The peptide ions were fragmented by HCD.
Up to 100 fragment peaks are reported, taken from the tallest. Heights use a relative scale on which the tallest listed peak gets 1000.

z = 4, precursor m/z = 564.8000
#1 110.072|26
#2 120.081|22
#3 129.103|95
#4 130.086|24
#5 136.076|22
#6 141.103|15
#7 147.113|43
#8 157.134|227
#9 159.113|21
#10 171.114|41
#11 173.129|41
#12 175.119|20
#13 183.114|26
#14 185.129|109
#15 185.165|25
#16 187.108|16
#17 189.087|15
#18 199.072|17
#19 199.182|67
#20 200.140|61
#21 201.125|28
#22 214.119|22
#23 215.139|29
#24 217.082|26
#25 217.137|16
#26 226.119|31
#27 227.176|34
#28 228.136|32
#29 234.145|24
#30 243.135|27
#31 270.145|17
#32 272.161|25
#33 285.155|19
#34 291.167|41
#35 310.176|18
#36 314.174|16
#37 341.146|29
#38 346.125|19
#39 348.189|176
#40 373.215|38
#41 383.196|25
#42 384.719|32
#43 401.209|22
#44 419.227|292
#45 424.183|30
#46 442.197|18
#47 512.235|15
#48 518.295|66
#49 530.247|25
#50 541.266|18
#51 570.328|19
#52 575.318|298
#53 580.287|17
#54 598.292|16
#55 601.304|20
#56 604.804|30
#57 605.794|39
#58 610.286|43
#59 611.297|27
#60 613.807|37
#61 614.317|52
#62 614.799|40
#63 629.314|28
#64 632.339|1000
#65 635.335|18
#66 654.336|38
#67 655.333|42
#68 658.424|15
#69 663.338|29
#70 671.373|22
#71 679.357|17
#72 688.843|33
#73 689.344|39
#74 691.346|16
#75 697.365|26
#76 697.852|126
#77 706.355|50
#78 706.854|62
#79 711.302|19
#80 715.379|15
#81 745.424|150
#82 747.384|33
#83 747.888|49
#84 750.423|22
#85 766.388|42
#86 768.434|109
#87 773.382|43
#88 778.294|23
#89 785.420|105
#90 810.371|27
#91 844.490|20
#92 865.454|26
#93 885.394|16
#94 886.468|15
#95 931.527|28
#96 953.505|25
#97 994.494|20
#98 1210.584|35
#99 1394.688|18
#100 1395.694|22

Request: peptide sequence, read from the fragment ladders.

Precursor (4+) at m/z 564.8000: neutral mass 2255.171 Da.

y ladder (C-terminus first), start = water + proton (19.018):
y1 147.113: +128.095 = K
y2 234.145: +87.032 = S
y3 291.167: +57.022 = G
y4 348.189: +57.022 = G
y5 419.227: +71.038 = A
y6 518.295: +99.068 = V
y7 575.318: +57.023 = G
y8 632.339: +57.021 = G
y9 745.424: +113.085 = L/I
y10 844.490: +99.066 = V
y11 931.527: +87.037 = S
Beyond the last y ion, up to the whole peptide (MH+): 1324.65 = a gap, not read here

b series, N-terminal residue first, counted from a proton (1.007):
b2 185.129: +184.122 = a gap (could be A + L/I, in either order)
b3 272.161: +87.032 = S
b4 401.209: +129.048 = E
b5 530.247: +129.038 = E
b6 629.314: +99.067 = V
b7 785.420: +156.106 = R

Across the two ladders, b 785.420 to the complement of y 931.527: 540.24 = a gap, not read here

Together the steps give [gap 184.122]SEEVR[gap 540.24]SVLGGVAGGSK, with each open stretch written as its mass. L = Leu or Ile.

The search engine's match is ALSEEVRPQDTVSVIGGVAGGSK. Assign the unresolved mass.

Gap 184.122 -> AL (184.121)
Gap 540.24 -> PQDTV (540.254)
Total: 2255.176 Da calculated, 2255.171 Da from the precursor.

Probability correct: 99%
Interpreted peaks: 147.113 = y1, 234.145 = y2, 291.167 = y3, 348.189 = y4, 419.227 = y5, 518.295 = y6, 575.318 = y7, 632.339 = y8, 745.424 = y9, 373.215 = y9 2+, 844.490 = y10, 931.527 = y11, 185.129 = b2, 272.161 = b3, 401.209 = b4, 530.247 = b5, 629.314 = b6, 785.420 = b7, 613.807 = b11 2+, 663.338 = b12 2+, 706.854 = b13 2+, 129.103 = y1-H2O, 130.086 = y1-NH3, 679.357 = y15-NH3 2+, 383.196 = b4-H2O, 512.235 = b5-H2O, 604.804 = b11-H2O 2+, 654.336 = b12-H2O 2+, 1394.688 = b13-H2O, 697.852 = b13-H2O 2+, 747.384 = b14-H2O 2+, 157.134 = a2, 159.113 = internal VS-CO, 171.114 = internal IG, 173.129 = internal LS-CO, 183.114 = internal LS-H2O, 187.108 = internal VS, 189.087 = internal SE-CO, 199.072 = internal SE-H2O, 201.125 = internal LS, 214.119 = internal GGV, 217.082 = internal SE, 226.119 = internal PQ, 228.136 = internal IGG, 285.155 = internal GGVA, 341.146 = internal PQD, 346.125 = internal SEE, 442.197 = internal PQDT, 541.266 = internal PQDTV, 747.888 = b14-H2O 2+ 13C, 1395.694 = b13-H2O 13C